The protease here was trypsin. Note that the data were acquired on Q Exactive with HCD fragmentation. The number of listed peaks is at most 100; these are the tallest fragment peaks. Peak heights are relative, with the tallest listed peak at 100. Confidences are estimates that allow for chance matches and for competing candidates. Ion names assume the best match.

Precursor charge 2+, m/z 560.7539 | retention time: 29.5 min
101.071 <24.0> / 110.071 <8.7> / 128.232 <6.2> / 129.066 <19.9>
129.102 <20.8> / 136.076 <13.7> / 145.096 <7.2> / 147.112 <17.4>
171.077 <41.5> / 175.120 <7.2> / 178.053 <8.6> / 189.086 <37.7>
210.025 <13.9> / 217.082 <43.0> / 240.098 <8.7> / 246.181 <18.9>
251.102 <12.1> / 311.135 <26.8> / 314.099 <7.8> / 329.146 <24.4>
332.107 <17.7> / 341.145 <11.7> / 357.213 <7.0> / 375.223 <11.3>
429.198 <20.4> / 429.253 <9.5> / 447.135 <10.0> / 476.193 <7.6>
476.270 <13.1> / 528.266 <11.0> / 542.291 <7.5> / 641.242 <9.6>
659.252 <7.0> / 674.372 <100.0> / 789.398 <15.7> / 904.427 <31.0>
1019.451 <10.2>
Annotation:
- 147.112: y1 +K
- 246.181: y2 +V
- 375.223: y3 +E
- 476.270: y4 +T
- 674.372: y6 +PT
- 789.398: y7 +D
- 904.427: y8 +D
- 1019.451: y9 +D
- 217.082: b2 +TD
- 332.107: b3 +D
- 447.135: b4 +D
- 129.102: y1-H2O
- 357.213: y3-H2O
- 314.099: b3-H2O
- 189.086: a2
- 429.198: internal PTTE
- 528.266: internal PTTEV
Candidate: TDDDPTTEVK (prob. 99%)
Chemical formula: C45H73N11O22
Calculated monoisotopic mass: 1119.4932 Da
Precursor error: +0.1 ppm
Bond coverage: 8 of 9
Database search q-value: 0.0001
Order not shown by the fragments: P5-T6